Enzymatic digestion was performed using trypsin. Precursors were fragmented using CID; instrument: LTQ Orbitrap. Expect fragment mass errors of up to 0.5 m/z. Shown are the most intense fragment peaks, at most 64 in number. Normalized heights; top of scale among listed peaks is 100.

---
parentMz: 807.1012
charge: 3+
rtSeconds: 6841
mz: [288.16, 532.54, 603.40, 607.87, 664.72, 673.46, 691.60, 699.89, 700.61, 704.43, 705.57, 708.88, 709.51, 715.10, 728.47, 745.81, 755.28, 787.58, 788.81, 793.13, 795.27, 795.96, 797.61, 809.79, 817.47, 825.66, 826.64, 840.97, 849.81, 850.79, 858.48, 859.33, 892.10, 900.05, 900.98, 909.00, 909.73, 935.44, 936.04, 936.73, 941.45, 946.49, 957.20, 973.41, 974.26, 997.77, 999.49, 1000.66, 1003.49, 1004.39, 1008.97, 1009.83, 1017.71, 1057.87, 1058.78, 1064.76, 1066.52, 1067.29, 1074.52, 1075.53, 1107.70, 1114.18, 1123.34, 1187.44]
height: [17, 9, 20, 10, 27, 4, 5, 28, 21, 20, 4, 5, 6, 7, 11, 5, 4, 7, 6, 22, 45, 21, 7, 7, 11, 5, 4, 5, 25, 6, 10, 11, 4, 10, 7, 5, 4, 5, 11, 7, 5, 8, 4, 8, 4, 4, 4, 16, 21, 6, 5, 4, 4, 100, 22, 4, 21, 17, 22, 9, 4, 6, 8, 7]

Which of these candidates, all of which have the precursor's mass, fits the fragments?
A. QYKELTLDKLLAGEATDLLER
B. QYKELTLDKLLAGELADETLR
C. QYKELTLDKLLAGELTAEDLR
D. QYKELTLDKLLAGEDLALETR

C = QYKELTLDKLLAGELTAEDLR. How many b and y ions does each candidate match? 13 for A, 16 for B, 20 for C and 13 for D.

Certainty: 90%
Fragment assignments: 288.16: y2, 603.40: y5, 704.43: y6, 817.47: y7, 946.49: y8, 1003.49: y9, 1074.52: y10, 715.10: y13++, 1000.66: y18++, 1064.76: y19++, 673.46: b11++, 708.88: b12++, 909.00: b16++, 1008.97: b18++, 1066.52: b19++, 1123.34: b20++, 973.41: b8-H2O, 607.87: b10-H2O++, 699.89: b12-H2O++, 728.47: b13-H2O++, 793.13: b14-H2O++, 900.05: b16-H2O++, 1057.87: b19-H2O++, 858.48: b7-H2O or b15++, 705.57: y6 13C, 974.26: b8-H2O 13C, 1004.39: y9 13C, 1075.53: y10 13C